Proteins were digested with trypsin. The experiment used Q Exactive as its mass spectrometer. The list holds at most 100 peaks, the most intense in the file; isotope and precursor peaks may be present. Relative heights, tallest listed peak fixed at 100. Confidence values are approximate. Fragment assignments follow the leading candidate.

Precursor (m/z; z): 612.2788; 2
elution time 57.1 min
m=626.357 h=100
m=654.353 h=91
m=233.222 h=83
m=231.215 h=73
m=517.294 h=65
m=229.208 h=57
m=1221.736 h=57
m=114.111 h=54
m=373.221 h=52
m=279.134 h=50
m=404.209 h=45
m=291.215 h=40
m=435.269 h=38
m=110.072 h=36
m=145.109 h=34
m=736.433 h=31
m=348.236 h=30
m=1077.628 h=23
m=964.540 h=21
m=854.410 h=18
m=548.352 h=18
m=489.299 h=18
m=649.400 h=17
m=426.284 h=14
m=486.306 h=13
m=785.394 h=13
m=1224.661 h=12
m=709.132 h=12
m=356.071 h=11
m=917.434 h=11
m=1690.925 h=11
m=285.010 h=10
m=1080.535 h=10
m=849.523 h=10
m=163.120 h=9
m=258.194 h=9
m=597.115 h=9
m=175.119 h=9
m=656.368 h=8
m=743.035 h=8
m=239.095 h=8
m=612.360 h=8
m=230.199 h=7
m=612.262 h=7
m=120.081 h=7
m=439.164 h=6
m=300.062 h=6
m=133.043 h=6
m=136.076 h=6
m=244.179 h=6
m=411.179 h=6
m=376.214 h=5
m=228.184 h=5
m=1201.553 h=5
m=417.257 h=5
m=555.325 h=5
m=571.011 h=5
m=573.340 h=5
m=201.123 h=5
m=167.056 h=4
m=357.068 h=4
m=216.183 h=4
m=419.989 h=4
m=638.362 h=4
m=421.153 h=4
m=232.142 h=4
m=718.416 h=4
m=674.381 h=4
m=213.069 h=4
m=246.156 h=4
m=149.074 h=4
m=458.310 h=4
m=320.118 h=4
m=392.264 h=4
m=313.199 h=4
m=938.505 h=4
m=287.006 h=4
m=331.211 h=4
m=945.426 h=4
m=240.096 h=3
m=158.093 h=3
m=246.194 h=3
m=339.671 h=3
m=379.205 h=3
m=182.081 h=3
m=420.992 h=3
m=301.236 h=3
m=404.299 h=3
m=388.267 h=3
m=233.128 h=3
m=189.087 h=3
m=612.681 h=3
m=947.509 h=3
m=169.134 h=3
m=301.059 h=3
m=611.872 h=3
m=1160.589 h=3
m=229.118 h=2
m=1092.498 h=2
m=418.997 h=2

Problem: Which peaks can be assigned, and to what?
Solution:
y1	182.081
y2	279.134
y3	439.164
b1	244.179
b2	404.209
b3	517.294
b4	654.353
b5	785.394
b6	945.426
y3-H2O	421.153
a1	216.183
a2	376.214
a3	489.299
a4	626.357
a6	917.434
internal C(cam)LH	411.179
Imm-H	110.072
Imm-C(cam)	133.043
Imm-Y	136.076
whole tag	145.109
tag reporter	114.111

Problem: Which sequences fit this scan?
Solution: (itraq4)-VC(cam)LHMC(cam)PY - 99%